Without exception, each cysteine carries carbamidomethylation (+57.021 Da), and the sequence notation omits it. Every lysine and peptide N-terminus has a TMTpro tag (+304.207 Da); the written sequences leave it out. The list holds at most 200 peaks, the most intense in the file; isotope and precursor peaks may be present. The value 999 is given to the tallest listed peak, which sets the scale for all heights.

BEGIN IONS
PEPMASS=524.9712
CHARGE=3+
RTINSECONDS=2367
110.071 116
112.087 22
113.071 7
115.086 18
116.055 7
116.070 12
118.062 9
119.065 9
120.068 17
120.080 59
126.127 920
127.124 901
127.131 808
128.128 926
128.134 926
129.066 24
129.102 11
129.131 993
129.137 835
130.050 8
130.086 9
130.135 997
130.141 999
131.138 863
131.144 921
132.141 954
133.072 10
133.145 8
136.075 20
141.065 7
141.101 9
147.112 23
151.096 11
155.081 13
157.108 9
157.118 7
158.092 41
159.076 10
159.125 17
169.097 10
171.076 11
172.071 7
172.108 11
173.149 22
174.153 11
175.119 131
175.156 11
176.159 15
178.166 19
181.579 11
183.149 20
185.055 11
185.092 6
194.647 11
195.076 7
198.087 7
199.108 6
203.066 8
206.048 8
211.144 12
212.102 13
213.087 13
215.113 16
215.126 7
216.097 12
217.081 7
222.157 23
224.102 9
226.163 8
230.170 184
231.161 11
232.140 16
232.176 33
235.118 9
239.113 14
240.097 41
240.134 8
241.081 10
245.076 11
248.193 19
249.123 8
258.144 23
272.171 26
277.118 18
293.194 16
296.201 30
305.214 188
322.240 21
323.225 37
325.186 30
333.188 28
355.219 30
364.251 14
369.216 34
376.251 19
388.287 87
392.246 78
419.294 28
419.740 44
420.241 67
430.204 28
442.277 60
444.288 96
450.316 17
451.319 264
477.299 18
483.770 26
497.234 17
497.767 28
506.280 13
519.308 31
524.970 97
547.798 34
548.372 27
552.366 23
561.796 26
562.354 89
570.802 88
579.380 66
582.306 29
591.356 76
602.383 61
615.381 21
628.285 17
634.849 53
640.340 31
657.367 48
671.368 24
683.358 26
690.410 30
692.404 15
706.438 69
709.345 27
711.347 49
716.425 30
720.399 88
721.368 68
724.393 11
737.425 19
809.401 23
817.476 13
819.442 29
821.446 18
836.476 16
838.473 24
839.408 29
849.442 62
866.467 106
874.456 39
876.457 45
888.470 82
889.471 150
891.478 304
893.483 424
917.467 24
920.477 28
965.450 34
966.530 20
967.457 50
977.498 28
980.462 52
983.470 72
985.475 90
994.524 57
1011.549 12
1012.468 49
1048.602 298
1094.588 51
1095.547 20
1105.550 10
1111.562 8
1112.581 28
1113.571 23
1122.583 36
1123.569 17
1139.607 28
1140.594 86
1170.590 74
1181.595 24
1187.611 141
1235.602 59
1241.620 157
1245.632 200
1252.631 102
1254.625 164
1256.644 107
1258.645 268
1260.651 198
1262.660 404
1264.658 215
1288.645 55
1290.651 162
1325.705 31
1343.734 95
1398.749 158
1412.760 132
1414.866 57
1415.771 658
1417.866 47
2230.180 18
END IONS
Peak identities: 451.319 [y1 +K]; 226.163 [y1++]; 579.380 [y2 +Q]; 836.476 [y4 +EQ]; 1112.581 [y6 +FE]; 231.161 [b1++ +R]; 737.425 [b3 +FE]; 369.216 [b3++]; 866.467 [b4 +E]; 994.524 [b5 +Q]; 497.767 [b5++]; 1122.583 [b6 +Q]; 561.796 [b6++]; 562.354 [y2-NH3]; 690.410 [y3-NH3]; 1094.588 [y6-H2O]; 547.798 [y6-H2O++]; 591.356 [b2-NH3]; 720.399 [b3-NH3]; 849.442 [b4-NH3]; 977.498 [b5-NH3]; 1105.550 [b6-NH3]; 838.473 [a4]; 966.530 [a5]; 524.970 [prec+++]; 112.087 [immonium R-NH3]; 120.080 [immonium F]; 305.214 [tag ion]; 126.127 [reporter ion]; 127.124 [reporter ion]; 127.131 [reporter ion]; 128.128 [reporter ion]; 128.134 [reporter ion]; 129.131 [reporter ion]; 129.137 [reporter ion]; 130.135 [reporter ion]; 130.141 [reporter ion]; 131.138 [reporter ion]; 131.144 [reporter ion]; 132.141 [reporter ion]; 133.145 [reporter ion]
Sequences that fit: {"RFEEQQK": "90%"}
Precursor error: +0.1 ppm; Share of listed intensity explained: 60%; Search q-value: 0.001; Neutral mass: 1571.892 Da; Order not shown by the fragments: F2-E3

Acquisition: The material is from Mus musculus. Sample details: material: chondrocytes; extract: total protein (unenriched); fraction: 03. The protein sample was treated with trypsin for digestion. Spectra from Orbitrap Fusion Lumos.